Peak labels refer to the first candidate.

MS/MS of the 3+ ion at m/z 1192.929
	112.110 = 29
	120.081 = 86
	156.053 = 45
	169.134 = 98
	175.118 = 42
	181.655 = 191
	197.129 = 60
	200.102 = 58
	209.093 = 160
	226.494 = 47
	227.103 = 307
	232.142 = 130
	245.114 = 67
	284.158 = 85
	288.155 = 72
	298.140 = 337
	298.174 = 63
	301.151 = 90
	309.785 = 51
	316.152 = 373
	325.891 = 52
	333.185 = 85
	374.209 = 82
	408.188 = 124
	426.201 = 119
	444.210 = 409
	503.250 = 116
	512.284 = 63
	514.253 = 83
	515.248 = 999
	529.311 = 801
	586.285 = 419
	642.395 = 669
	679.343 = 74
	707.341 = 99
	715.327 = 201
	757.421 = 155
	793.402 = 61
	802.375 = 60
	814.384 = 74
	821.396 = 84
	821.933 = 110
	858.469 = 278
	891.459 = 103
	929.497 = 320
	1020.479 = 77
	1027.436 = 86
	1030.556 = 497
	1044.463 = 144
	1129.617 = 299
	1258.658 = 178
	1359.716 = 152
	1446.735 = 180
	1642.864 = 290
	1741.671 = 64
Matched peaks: y1 (175.118); y2 (232.142); y3 (333.185); y5 (529.311); y6 (642.395); y7 (757.421); y8 (858.469); y9 (929.497); y10 (1030.556); y11 (1129.617); y12 (1258.658); y13 (1359.716); y14 (1446.735); y16 (1642.864); y16^2+ (821.933); b2 (245.114); b3 (316.152); b4 (444.210); b5 (515.248); b6 (586.285); b7 (715.327); b10 (1044.463); y5-17 (512.284); b2-18 (227.103); b3-18 (298.140); b4-18 (426.201); b10-17 (1027.436); a3 (288.155); internal PV-28 (169.134); internal PV (197.129); internal AQ (200.102); internal PVT (298.174); internal TAQ (301.151); internal PYL (374.209); internal PYLE (503.250); internal PVSTE (514.253); internal PYLEGF (707.341); immonium F (120.081)
Best candidate: [Acetyl]-TTAQAAESQNPYLEGFLAPVSTEVTATDLPVTGR (99%)
Chemical formula: C156H246N40O56
Calculated mass: 3575.7631 Da
Share of listed intensity explained: 86%
Bond coverage: 21 of 33
From protein: Carotenoid cleavage oxygenase (Rv0654, P9WPR5)
Taxon: Mycobacterium tuberculosis
Neutral mass: 3575.765 Da
Residues the ladder does not order: T1-T2, S8-N10, P11-A18, P19-V20, P30-V31

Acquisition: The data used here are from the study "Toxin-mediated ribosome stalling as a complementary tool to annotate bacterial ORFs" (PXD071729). Species: Mycobacterium tuberculosis H37Rv. Enzymatic digestion was performed using trypsin. The instrument in this experiment was Orbitrap Eclipse.